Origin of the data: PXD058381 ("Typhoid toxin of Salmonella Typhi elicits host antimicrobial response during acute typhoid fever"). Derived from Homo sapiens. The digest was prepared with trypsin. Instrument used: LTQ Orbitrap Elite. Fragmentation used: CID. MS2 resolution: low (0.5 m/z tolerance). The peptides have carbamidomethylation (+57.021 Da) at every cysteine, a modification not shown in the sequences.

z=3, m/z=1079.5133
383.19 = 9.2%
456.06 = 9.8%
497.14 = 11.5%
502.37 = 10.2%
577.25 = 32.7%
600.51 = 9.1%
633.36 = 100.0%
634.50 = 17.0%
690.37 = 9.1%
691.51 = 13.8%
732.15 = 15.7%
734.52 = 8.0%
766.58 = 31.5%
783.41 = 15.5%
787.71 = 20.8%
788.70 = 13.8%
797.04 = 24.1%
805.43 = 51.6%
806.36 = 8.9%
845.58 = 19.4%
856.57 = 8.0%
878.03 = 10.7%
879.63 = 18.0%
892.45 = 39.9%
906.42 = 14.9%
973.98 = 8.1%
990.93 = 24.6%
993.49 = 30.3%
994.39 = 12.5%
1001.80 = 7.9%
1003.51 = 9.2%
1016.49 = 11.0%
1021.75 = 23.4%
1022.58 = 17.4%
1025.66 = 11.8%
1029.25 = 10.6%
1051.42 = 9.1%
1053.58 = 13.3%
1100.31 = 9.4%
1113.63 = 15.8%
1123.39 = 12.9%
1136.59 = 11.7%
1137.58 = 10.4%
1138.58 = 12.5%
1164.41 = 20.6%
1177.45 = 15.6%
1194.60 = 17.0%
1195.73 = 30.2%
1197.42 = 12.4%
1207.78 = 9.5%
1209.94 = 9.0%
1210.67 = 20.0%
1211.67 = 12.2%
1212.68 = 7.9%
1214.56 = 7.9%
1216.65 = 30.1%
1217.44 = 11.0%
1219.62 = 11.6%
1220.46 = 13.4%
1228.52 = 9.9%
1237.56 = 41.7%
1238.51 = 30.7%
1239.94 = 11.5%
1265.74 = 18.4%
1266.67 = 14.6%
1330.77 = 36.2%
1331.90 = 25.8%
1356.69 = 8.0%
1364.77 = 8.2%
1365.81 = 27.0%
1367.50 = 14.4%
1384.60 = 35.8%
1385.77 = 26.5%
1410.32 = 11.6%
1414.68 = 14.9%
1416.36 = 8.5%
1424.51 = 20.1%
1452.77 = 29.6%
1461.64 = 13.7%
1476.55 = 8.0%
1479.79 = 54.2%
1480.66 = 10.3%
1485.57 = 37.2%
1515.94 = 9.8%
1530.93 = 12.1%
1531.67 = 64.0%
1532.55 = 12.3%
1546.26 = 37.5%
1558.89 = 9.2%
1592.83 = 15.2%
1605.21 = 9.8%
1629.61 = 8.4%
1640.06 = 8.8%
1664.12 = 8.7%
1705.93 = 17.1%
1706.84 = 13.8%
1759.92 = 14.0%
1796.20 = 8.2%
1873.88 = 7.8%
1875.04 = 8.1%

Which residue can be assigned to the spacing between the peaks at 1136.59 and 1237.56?
The spacing of 100.97 matches threonine (T), whose residue mass is 101.05.

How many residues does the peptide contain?
29 residues long.

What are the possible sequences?
[-17.0265]-QRPPDLDTSSNAVDLLFFTDESGDSRGWK
Confidence: near certain, 99%

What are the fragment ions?
y5 at 633.36, y8 at 892.45, y10 at 1136.59, y11 at 1237.56, y12 at 1384.60, y13 at 1531.67, y13++ at 766.58, y15++ at 879.63, y24++ at 1330.77, y27++ at 1485.57, b5 at 577.25, b6 at 690.37, b8 at 906.42, b9 at 993.49, b11 at 1194.60, b13 at 1364.77, b14 at 1479.79, b15 at 1592.83, b15++ at 797.04, b16 at 1705.93, b26++ at 1424.51, b27++ at 1452.77, y9-H2O at 1003.51, b14-H2O at 1461.64, y7 or b7 at 805.43, b22-H2O++ or y22-H2O++ at 1207.78, y22++ or b22++ at 1216.65, y5 isotope at 634.50, b9 isotope at 994.39, y10 isotope at 1137.58, y11 isotope at 1238.51, y12 isotope at 1385.77, b14 isotope at 1480.66, y13 isotope at 1532.55, b16 isotope at 1706.84

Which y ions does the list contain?
y5, y8, y10, y11, y12, y13, y15, y24 and y27.

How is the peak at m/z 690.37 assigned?
At m/z 690.37 the ion is b6, which denotes the first 6 residues (QRPPDL), charge 1+.

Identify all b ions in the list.
b5, b6, b8, b9, b11, b13, b14, b15, b16, b26 and b27.

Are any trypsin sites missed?
The peptide has 1, after R26.